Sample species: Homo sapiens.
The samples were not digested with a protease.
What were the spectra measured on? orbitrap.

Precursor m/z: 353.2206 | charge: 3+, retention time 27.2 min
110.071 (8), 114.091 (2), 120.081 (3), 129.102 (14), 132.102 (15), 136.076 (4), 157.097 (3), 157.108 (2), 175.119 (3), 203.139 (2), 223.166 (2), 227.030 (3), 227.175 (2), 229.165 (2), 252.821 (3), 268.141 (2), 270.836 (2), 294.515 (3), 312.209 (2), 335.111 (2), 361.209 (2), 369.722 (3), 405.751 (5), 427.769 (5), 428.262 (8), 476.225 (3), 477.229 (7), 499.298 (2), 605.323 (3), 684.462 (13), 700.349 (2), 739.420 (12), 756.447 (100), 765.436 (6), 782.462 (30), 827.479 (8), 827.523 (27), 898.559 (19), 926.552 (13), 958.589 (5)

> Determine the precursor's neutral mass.
1056.640 Da, from (m/z − 1.00728) × 3.

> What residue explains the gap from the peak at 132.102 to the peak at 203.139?
The gap amounts to 71.037; the matching residue is alanine (A) at residue mass 71.037.

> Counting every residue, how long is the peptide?
A total of 9 residues.

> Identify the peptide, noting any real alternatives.
RRLKSDVAL 99%

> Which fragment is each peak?
114.091 -> y1-H2O, 132.102 -> y1, 157.108 -> b2(2+), 203.139 -> y2, 312.209 -> b5-H2O(2+), 369.722 -> b6-H2O(2+), 428.262 -> b7(2+), 739.420 -> b6-NH3, 756.447 -> b6, 898.559 -> a8, 926.552 -> b8

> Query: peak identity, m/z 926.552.
m/z 926.552 is b8: the first 8 residues (RRLKSDVA), charge 1+.

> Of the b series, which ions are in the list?
b2, b6, b7 and b8.

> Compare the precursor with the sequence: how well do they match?
Taking 353.2207 as the calculated m/z, the error equals -0.4 ppm.

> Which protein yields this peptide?
Lymphoid-specific helicase (HELLS, Q9NRZ9), residues 450 to 458.